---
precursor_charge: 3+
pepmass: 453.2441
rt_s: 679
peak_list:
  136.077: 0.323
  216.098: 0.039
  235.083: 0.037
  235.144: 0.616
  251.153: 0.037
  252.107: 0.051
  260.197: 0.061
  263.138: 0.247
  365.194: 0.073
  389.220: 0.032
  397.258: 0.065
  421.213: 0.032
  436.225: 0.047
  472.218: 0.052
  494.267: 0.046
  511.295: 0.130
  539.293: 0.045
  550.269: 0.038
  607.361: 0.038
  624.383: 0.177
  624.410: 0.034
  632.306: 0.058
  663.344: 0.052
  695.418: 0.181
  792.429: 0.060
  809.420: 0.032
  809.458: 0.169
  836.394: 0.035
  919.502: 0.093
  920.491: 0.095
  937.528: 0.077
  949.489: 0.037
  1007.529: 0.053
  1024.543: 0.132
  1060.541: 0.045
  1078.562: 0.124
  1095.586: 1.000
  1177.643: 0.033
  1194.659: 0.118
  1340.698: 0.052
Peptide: YVASQNALNHLK
Probability correct: 0.99
Competing matches: none close
PTMs: none; Chemical formula: C60H96N18O18; Share of listed intensity explained: 85%; Cleavages seen: 10 of 11; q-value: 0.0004; Measured neutral mass: 1356.710 Da; Order not shown by the fragments: L11-K12
Peaks accounted for: immonium Y (136.077), internal SQ (216.098), a2 (235.144), internal NH (252.107), y2 (260.197), b2 (263.138), internal LNH (365.194), y3 (397.258), b4 (421.213), y4-17 (494.267), y4 (511.295), y10-18^2+ (539.293), y5-17 (607.361), y5 (624.383), y6 (695.418), y7-17 (792.429), y7 (809.458), y8-17 (920.491), y8 (937.528), y9-17 (1007.529), y9 (1024.543), y10-17 (1078.562), y10 (1095.586), y11-17 (1177.643), y11 (1194.659)

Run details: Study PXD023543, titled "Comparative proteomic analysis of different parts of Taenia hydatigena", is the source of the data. The specimen is from Taenia hydatigena. Proteins were cut into peptides with trypsin. Acquisition was done on TripleTOF 5600.